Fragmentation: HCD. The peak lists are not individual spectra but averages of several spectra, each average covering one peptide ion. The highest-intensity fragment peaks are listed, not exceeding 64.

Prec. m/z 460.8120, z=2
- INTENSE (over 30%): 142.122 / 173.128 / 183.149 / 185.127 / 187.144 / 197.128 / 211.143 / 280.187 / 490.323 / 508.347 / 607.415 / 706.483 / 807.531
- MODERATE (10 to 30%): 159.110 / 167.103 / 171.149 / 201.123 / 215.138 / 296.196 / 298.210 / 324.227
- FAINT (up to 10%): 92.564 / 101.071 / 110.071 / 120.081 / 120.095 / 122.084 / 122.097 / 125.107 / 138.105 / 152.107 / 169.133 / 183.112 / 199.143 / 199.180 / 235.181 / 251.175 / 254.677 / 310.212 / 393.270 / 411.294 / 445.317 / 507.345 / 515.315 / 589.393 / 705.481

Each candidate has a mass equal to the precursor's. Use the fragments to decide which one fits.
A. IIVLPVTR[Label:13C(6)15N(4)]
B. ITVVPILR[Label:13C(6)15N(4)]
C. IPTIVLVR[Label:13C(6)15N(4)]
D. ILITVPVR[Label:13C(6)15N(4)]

B; ITVVPILR[Label:13C(6)15N(4)].

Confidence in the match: 99%
Peak assignments:
- 171.15: VV-CO internal
- 173.13: TV-CO internal
- 183.11: TV-H2O internal
- 183.15: PI-CO internal
- 185.13: y1
- 187.14: a2
- 197.13: b2-H2O
- 199.14: VV internal
- 201.12: TV internal
- 211.14: PI internal
- 215.14: b2
- 254.68: y4²⁺
- 296.20: b3-H2O
- 298.21: y2
- 310.21: VPI internal
- 324.23: PIL internal
- 411.29: y3
- 508.35: y4
- 607.42: y5
- 706.48: y6
- 807.53: y7